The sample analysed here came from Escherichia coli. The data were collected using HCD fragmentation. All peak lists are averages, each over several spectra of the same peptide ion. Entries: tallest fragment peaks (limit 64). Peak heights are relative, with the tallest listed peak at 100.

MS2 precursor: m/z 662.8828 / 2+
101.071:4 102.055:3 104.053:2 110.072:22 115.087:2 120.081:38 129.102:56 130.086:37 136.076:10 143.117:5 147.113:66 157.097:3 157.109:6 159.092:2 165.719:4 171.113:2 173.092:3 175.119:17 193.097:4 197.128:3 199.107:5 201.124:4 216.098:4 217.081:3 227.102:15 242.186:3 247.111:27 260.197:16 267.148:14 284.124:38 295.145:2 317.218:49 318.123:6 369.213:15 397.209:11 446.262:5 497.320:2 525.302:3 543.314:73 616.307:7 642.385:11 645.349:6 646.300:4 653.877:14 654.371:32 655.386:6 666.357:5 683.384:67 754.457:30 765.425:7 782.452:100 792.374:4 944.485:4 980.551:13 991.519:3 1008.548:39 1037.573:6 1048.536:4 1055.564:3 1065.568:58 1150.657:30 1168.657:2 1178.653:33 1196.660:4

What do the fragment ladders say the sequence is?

The precursor ion at m/z 662.8828 carries charge 2+, so its neutral mass is 1323.751 Da.

The y ladder begins at 19.018 (water plus a proton) and is read from the C-terminus:
y1 147.113: +128.095 = K
y2 260.197: +113.084 = L/I
y3 317.218: +57.021 = G
y4 446.262: +129.044 = E
y5 543.314: +97.052 = P
y6 642.385: +99.071 = V
y? 1055.564: +413.179 = a gap, not read here
y? 1168.657: +113.093 = L/I
End of the y ladder to MH+: 156.10 = R

b series, read from the N-terminus, beginning at a proton (1.007):
b? 497.320: +496.313 = a gap, not read here
b? 683.384: +186.064 = a gap consistent with W, or A + D, or E + G
b? 782.452: +99.068 = V
b? 1008.548: +226.096 = a gap consistent with E + P
b? 1065.568: +57.020 = G
b? 1178.653: +113.085 = L/I
Mass difference, last b ion to MH+ minus H2O: 128.09 = K

Across the two ladders, b 497.320 to the complement of y 1055.564: 227.12 = a gap consistent with A + R, or L/I + N, or Q + V

Partial sequence: RL[gap 227.12][gap 186.064]VPEGLK. Leu and Ile weigh the same, so both are written L.

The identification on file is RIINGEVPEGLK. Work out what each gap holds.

227.12 Da is IN, whose residues add up to 227.127.
186.064 Da is GE, whose residues add up to 186.064.
Total: 1323.751 Da calculated, 1323.751 Da from the precursor.

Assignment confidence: almost certain, 99%
Identified fragments: 102.06 immonium E, 129.10 y1-H2O, 130.09 y1-NH3, 143.12 int GL-CO, 147.11 y1, 171.11 int GL, 197.13 int VP, 199.11 int PE-CO, 227.10 int PE, 242.19 y2-H2O, 260.20 y2, 284.12 int PEG, 317.22 y3, 397.21 int PEGL, 446.26 y4, 497.32 b4, 525.30 y5-H2O, 543.31 y5, 642.39 y6, 653.88 parent-H2O(2+), 654.37 parent-NH3(2+), 655.39 a6, 666.36 b6-NH3, 683.38 b6, 754.46 a7, 765.43 b7-NH3, 782.45 b7, 980.55 a9, 991.52 b9-NH3, 1008.55 b9, 1037.57 a10, 1048.54 b10-NH3, 1055.56 y10, 1065.57 b10, 1150.66 y11-H2O, 1168.66 y11, 1178.65 b11